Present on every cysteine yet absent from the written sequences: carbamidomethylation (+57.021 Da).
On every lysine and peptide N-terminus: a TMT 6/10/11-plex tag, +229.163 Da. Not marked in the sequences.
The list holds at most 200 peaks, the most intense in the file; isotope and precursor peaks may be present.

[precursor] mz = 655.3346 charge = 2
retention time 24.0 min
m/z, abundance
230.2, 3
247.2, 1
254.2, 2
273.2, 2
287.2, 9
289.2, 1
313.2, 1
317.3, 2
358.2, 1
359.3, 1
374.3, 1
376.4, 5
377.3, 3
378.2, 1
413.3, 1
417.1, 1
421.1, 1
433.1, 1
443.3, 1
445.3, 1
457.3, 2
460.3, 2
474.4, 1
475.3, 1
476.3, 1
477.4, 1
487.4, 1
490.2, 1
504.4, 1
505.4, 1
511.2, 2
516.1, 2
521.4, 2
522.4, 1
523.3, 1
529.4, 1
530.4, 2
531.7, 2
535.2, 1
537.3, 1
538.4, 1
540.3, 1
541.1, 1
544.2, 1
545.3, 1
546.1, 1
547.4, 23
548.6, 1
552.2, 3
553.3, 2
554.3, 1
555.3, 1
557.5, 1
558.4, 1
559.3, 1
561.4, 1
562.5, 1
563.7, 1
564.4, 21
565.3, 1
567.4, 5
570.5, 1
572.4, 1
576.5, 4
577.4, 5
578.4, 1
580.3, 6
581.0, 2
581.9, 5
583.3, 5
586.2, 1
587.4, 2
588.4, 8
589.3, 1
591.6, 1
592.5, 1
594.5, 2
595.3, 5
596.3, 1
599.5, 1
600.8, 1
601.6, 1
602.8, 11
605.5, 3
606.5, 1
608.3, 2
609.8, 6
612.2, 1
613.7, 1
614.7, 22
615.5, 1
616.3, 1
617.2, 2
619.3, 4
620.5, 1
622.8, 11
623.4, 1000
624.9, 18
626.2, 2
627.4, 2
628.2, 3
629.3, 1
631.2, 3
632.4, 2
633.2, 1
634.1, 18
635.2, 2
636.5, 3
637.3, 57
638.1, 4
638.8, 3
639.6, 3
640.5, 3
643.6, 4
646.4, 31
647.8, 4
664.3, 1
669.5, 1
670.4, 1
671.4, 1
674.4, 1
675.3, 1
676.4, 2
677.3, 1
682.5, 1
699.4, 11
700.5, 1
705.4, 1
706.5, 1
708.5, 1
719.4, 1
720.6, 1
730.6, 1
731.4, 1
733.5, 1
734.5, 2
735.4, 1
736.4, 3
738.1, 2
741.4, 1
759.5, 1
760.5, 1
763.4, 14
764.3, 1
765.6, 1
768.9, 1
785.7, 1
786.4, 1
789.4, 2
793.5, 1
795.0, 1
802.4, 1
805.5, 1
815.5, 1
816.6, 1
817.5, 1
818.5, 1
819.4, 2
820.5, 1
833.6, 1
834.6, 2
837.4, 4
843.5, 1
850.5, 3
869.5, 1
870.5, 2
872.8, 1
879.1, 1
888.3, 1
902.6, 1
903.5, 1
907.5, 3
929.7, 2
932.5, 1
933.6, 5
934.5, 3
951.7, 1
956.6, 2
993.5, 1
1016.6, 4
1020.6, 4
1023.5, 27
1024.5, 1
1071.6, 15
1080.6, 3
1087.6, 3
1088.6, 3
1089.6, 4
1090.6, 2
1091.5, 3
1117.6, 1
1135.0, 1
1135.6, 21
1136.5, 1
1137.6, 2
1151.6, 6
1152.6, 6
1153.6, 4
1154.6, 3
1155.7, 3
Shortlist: {"SGM[Oxidation]LESGIDR": "90%"}
Modifications: oxidation on M3 | Explained intensity: 5% | Bond coverage: 2 of 9 | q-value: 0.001 | Source protein: Biorientation of chromosomes in cell division protein 1-like 1 (BOD1L1, Q8NFC6) | Species: Homo sapiens | Precursor neutral mass: 1308.655 Da | Order not fixed by the main ion series: S1-E5, S6-D9
Annotation: 547.4 -> y5, 1135.6 -> b9, 646.4 -> precursor-H2O++, 548.6 -> y5 M+1, 1136.5 -> b9 M+1

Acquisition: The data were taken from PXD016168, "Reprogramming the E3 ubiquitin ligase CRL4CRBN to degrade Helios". The sample was sourced from Homo sapiens. Recorded for this sample: run type: fraction series; strain: Jurkat; material: cells; health: T-cell acute lymphoblastic leukemia cell line; time: 4 hours; tmt channels: vehicle (DMSO) x3, ALV1 1 µM, ALV2 1 µM; fraction: 17. Proteins were proteolysed with trypsin. Tandem mass spectra were obtained on Orbitrap Fusion Lumos by means of CID fragmentation. Fragments were measured at unit resolution, so match them within 0.5 m/z.